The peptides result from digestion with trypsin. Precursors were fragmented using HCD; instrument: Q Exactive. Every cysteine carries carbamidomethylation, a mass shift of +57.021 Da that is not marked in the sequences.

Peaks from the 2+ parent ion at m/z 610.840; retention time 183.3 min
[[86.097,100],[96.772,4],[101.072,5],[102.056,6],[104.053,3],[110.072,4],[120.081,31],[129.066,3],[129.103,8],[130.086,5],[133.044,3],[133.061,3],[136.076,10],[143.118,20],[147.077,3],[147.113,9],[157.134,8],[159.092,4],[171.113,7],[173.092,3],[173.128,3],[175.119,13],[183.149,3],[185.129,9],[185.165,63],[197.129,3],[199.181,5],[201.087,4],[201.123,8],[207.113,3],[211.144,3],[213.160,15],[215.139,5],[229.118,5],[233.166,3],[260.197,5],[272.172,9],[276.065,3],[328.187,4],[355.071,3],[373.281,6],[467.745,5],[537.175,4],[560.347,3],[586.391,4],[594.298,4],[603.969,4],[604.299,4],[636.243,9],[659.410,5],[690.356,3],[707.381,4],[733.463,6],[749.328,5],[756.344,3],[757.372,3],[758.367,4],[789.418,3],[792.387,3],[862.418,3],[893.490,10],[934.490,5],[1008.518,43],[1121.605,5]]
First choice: VIDCFNVLLK (almost certain)
Modified residues: only the fixed ones | Explained intensity: 62% | Termini: one end was not made by the enzyme
Peaks accounted for: {"86.097": "Imm-L/I", "120.081": "Imm-F", "129.103": "y1-H2O", "130.086": "y1-NH3", "133.044": "Imm-C(cam)", "147.113": "y1", "185.165": "a2", "201.123": "int ID-CO", "213.160": "b2", "229.118": "int ID", "260.197": "y2", "276.065": "int DC", "328.187": "b3", "373.281": "y3", "537.175": "int DCFN", "586.391": "y5", "733.463": "y6", "749.328": "b6", "893.490": "y7", "1008.518": "y8", "1121.605": "y9"}